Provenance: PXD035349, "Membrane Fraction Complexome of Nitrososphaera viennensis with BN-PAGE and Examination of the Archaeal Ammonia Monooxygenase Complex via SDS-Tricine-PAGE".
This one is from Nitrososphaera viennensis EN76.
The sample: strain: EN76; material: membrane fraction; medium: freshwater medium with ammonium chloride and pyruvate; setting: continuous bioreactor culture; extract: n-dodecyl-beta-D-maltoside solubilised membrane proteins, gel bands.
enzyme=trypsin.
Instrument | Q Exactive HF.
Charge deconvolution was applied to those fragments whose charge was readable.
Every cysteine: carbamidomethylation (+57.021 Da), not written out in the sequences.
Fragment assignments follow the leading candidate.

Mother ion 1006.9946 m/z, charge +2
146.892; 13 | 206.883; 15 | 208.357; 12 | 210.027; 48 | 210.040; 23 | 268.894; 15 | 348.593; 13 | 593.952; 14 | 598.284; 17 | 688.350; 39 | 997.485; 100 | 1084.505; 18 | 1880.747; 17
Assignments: 688.35 is y6 | 997.49 is y9 +PPD | 1084.51 is y10 +S | 598.28 is b6
Putative peptide: SPDQAVFALSPPDPESEVK
Match confidence: 60%
Close rivals: none found